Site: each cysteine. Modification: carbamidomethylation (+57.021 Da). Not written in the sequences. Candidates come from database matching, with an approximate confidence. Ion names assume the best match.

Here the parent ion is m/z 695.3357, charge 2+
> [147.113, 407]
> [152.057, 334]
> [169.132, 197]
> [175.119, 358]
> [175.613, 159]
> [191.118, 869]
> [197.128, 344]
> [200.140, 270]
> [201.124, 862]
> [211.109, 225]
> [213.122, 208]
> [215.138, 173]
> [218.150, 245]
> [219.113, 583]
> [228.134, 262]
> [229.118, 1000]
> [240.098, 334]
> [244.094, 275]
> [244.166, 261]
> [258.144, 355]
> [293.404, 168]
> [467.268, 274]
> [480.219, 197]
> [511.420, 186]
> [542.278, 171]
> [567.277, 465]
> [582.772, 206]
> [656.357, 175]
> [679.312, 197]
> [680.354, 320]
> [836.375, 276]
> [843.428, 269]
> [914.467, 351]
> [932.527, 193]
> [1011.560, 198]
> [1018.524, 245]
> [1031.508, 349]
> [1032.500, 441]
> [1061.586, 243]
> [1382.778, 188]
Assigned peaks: y1 = 147.113, y2 = 218.150, y5 = 567.277, y6 = 680.354, y7 = 843.428, y8 = 914.467, b2 = 219.113, y2-18 = 200.140, y2-17 = 201.124, a2 = 191.118
Proposed sequence: AFEQAYLGYEAK
Probability: 99%
Mods: none; Chemical formula: C65H92N14O20; Monoisotopic mass: 1388.6612 Da; Precursor error: -3.2 ppm; Bond coverage: 7 of 11; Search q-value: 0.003; Protein: Ribonucleoside-diphosphate reductase (nrdA, Q1LIR6); Location: 522-533; Observed mass: 1388.657 Da

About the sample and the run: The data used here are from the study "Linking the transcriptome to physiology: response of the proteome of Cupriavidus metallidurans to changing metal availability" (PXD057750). Material from Cupriavidus metallidurans CH34 was analysed. The sample: medium: Tris-buffered mineral salt medium with sodium gluconate. Digest: trypsin. The measurements used Orbitrap Exploris 480 as the mass spectrometer and HCD for fragmentation.